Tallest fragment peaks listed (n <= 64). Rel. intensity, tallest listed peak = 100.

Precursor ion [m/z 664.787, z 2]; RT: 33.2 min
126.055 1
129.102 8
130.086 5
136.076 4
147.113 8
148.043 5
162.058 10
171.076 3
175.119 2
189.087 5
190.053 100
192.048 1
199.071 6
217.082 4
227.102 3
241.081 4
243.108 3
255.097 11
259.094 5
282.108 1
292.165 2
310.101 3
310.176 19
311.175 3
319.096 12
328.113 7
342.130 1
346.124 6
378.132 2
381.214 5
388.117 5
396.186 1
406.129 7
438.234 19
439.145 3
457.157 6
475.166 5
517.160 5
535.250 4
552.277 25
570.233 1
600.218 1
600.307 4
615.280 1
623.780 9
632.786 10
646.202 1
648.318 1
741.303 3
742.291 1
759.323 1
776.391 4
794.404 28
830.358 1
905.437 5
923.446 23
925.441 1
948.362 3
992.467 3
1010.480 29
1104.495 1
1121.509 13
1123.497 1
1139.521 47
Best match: [Acetyl]-M[Oxidation]ESEELNGAYK
Confidence: high
Alternatives: none
Modifications: acetylation on the N-terminus and oxidation on M1 | Share of listed intensity explained: 89% | Protein's organism: Homo sapiens
Ion assignments: y1-H2O = 129.10, y1-NH3 = 130.09, imm. Y = 136.08, y1 = 147.11, a1 = 162.06, internal-ES-CO = 189.09, b1 = 190.05, internal-ES-H2O = 199.07, internal-ES = 217.08, internal-EE-H2O = 241.08, internal-NGA = 243.11, b2-CH4SO = 255.10, internal-EE = 259.09, y2-H2O = 292.17, y2 = 310.18, b2 = 319.10, internal-ESE-H2O = 328.11, b3-CH4SO = 342.13, internal-ESE = 346.12, a3 = 378.13, y3 = 381.21, b3-H2O = 388.12, b3 = 406.13, y4 = 438.23, internal-ESEE = 475.17, b4-H2O = 517.16, y5-NH3 = 535.25, y5 = 552.28, b5-CH4SO = 600.22, precursor-CH4SO 2+ = 632.79, b5-H2O = 646.20, y7-H2O = 776.39, y7 = 794.40, y8-H2O = 905.44, y8 = 923.45, b8 = 948.36, y9-H2O = 992.47, y9 = 1010.48, y10-H2O = 1121.51, y10 = 1139.52

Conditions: Material from Homo sapiens was analysed. Fragmentation method: HCD.